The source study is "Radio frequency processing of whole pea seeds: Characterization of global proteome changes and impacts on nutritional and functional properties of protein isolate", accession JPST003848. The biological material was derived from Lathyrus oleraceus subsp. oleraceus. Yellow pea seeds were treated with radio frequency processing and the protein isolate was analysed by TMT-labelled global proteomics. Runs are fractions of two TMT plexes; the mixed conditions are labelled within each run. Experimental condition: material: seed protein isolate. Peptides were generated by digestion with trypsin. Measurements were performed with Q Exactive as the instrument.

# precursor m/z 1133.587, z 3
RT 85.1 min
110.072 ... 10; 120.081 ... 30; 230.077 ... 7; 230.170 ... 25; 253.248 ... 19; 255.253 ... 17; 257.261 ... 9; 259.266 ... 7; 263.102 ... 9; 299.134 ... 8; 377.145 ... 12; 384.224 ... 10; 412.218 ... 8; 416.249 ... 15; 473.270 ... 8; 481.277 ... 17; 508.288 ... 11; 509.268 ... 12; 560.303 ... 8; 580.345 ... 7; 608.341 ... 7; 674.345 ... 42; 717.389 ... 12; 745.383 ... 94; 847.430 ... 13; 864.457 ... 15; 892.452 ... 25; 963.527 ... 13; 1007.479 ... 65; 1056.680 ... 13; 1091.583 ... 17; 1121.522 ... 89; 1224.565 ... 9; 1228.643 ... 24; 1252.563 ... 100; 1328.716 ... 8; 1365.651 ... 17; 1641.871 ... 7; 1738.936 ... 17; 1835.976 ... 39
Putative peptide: (+229.16)-WGSNAFDNMLVVPPGSGIVHQVNLEYLGR
Confidence in the match: almost certain, 99%
Mods: a TMT 6/10/11-plex tag on the N-terminus | Elemental formula: C151[13C]4H237N40[15N]O43S | Explained intensity: 85% | Cleavages seen: 18 of 28 | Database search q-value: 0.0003 | From protein: Aconitate hydratase (KIW84_024425, A0A9D4YK54) | Location: 164-192
Identified fragments:
110.072 ... 10 imm H; 120.081 ... 30 imm F; 230.077 ... 7 int DN; 230.170 ... 25 whole tag; 253.248 ... 19 unknown; 255.253 ... 17 unknown; 257.261 ... 9 unknown; 259.266 ... 7 unknown; 263.102 ... 9 int FD; 299.134 ... 8 int PGSG; 377.145 ... 12 int FDN; 384.224 ... 10 unknown; 412.218 ... 8 int PGSGI; 416.249 ... 15 b1; 473.270 ... 8 b2; 481.277 ... 17 unknown; 508.288 ... 11 y4; 509.268 ... 12 unknown; 560.303 ... 8 b3; 580.345 ... 7 unknown; 608.341 ... 7 unknown; 674.345 ... 42 b4; 717.389 ... 12 a5; 745.383 ... 94 b5; 847.430 ... 13 y7-NH3; 864.457 ... 15 y7; 892.452 ... 25 b6; 963.527 ... 13 y8; 1007.479 ... 65 b7; 1056.680 ... 13 unknown; 1091.583 ... 17 y9; 1121.522 ... 89 b8; 1224.565 ... 9 a9; 1228.643 ... 24 y10; 1252.563 ... 100 b9; 1328.716 ... 8 unknown; 1365.651 ... 17 b10; 1641.871 ... 7 y15; 1738.936 ... 17 y16; 1835.976 ... 39 y17